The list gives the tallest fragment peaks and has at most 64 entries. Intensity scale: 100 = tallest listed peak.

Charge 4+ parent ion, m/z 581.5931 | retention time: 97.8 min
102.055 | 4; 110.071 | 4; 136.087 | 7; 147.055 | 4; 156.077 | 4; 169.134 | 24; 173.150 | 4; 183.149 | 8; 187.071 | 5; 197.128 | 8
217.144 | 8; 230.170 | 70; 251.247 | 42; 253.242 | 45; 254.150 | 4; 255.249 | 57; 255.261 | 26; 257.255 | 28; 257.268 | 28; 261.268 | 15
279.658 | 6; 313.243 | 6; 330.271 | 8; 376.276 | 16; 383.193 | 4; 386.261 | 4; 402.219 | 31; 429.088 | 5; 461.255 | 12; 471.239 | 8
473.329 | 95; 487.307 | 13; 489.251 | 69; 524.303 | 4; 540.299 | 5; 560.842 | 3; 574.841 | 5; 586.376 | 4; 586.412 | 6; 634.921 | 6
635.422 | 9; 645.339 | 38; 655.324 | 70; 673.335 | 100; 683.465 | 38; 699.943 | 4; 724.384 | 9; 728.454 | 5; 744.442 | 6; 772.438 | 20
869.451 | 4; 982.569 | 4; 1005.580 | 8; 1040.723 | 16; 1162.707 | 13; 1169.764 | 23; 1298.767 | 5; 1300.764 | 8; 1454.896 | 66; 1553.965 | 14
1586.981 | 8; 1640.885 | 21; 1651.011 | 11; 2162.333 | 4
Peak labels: 376.276 is y1; 473.329 is y2; 586.412 is y3; 683.465 is y4; 1040.723 is y5; 1169.764 is y6; 634.921 is y7^2+; 1454.896 is y9; 1553.965 is y10; 1651.011 is y11; 402.219 is b2; 489.251 is b3; 673.335 is b5; 869.451 is b7; 1640.885 is b12; 471.239 is b3-H2O; 655.324 is b5-H2O; 461.255 is a3; 645.339 is a5; 169.134 is PV-CO internal; 187.071 is GE internal; 197.128 is PV internal; 254.150 is PVG internal; 383.193 is PVGE internal; 487.307 is EK[TMT6plex] internal; 586.376 is VEK[TMT6plex] internal; 102.055 is E immonium; 230.170 is cleaved tag
Rank 1: [TMT6plex]-GDSPSPVGEVEK[TMT6plex]PLPK[TMT6plex] (99%)
Modifications: a TMT 6/10/11-plex tag on the N-terminus, a TMT 6/10/11-plex tag on K12 and a TMT 6/10/11-plex tag on K16
Monoisotopic mass: 2322.3403 Da
Mass error: +1.3 ppm
Share of listed intensity explained: 65%
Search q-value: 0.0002
Neutral mass: 2322.343 Da
Order not shown by the fragments: G1-D2, P4-S5, G8-E9

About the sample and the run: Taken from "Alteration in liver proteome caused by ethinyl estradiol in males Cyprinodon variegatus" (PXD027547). Sample species: Cyprinodon variegatus. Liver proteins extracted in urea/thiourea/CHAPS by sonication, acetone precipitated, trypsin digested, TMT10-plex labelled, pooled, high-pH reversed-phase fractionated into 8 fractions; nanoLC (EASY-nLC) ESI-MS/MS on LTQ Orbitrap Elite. Recorded for this sample: run type: fraction series; material: liver; sex: male; TMT mix: 5 ethinyl estradiol 100 ng/L pools and 5 solvent control (DMSO) pools; time: 7 days exposure. Digestion protease: trypsin. The instrument in this experiment was LTQ Orbitrap Elite.